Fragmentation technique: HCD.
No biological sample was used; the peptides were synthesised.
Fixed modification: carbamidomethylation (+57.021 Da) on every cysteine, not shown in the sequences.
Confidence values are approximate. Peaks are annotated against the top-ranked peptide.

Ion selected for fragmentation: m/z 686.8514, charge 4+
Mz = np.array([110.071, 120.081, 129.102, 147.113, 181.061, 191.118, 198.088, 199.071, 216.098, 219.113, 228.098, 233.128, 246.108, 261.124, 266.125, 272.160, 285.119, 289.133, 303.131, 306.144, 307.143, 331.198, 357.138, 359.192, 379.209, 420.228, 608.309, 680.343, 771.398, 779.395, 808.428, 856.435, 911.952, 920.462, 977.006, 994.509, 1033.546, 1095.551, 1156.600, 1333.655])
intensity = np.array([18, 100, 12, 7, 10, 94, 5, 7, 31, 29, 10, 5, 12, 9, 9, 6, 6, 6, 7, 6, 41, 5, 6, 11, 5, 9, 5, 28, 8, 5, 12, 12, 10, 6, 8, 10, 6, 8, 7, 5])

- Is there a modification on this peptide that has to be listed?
  The answer is no.

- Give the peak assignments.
  147.113: y1 +K; 307.143: y2 +C; 420.228: y3 +I; 680.343: y5 +PY; 994.509: y8 +GEK; 1095.551: y9 +T; 1333.655: y11 +TH; 856.435: y14++ +HQI; 920.462: y15++ +Q; 977.006: y16++ +I; 219.113: b2 +AF; 306.144: b3 +S; 129.102: y1-H2O; 289.133: y2-H2O; 779.395: y13-NH3++; 911.952: y15-NH3++; 191.118: a2; 198.088: internal SQ-H2O; 216.098: internal SQ; 228.098: internal SSA-H2O; 233.128: internal PY-CO; 246.108: internal SSA; 261.124: internal PY; 266.125: internal QH; 272.160: internal SAL; 285.119: internal SQS-H2O; 303.131: internal SQS; 359.192: internal SSAL; 379.209: internal IQH; 110.071: imm. H; 120.081: imm. F

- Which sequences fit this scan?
  AFSQSSALIQHQITHTGEKPYICK [99%]